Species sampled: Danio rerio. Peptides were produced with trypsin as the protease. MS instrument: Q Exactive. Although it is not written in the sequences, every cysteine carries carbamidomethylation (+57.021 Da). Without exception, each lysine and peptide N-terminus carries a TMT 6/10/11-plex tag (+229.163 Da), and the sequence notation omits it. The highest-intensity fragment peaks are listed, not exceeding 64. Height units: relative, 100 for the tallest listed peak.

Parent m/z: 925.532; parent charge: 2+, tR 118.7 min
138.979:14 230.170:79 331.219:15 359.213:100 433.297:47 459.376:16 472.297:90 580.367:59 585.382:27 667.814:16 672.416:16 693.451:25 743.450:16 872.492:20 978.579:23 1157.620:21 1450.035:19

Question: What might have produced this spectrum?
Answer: ELLSAELGDIFGK
Chance of being right: 0.99

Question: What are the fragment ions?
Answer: 433.30: y2; 580.37: y3; 693.45: y4; 978.58: y7; 359.21: b1; 472.30: b2; 585.38: b3; 672.42: b4; 743.45: b5; 872.49: b6; 1157.62: b9; 331.22: a1; 230.17: cleaved tag

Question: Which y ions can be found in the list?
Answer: y2, y3, y4 and y7.

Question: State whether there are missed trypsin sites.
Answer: None present.

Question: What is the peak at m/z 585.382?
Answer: Identity of m/z 585.382: b3 - the first 3 residues (ELL), charge 1+.